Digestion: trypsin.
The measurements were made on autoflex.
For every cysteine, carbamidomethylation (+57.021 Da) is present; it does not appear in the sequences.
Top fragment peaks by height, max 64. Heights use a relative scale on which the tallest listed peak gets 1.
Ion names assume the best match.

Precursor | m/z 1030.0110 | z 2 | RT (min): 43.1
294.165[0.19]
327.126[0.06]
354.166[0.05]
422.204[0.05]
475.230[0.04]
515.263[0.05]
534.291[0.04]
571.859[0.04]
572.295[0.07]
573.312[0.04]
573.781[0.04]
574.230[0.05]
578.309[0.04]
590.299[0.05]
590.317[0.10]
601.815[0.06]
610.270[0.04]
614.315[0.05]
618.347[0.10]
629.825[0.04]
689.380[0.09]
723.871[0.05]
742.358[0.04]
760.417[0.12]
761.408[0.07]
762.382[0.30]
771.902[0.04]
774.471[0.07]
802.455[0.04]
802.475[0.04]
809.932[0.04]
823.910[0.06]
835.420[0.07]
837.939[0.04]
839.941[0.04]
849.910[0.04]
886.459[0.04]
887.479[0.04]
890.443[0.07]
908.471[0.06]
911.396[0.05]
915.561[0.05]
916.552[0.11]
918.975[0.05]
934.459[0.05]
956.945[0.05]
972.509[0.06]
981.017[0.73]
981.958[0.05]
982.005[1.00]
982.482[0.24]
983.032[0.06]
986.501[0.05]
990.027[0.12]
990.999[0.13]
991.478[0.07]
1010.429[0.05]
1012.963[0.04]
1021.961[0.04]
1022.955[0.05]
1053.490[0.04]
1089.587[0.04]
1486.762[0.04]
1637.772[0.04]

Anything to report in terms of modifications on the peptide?
Yes, it is modified: phosphorylation on S11.

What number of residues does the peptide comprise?
Length: 19 residues.

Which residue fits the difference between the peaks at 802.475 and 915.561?
Subtraction gives 113.086, which matches the residue mass of leucine or isoleucine (L/I) (113.084).

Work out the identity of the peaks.
- y6+, 590.317
- y8+, 760.417
- b2+, 294.165
- b5+, 618.347
- b6+, 689.380
- b7+, 802.475
- b8+, 915.561
- b18++, 956.945
- y6-H2O+, 572.295
- y10-H3PO4+, 886.459
- b12-H3PO4++, 629.825
- b17-H2O++, 890.443
- a7+, 774.471
- precursor-H3PO4++, 981.017

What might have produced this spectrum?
{"HRPQVAIICGS[Phospho]GLGGLTDK": "99%"}

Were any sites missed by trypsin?
Missed sites: 0.

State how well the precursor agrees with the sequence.
We calculate m/z 1030.0114, so the error is -0.3 ppm.

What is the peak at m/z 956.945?
At m/z 956.945: b18++, corresponding to the first 18 residues (HRPQVAIICGSGLGGLTD), charge 2+.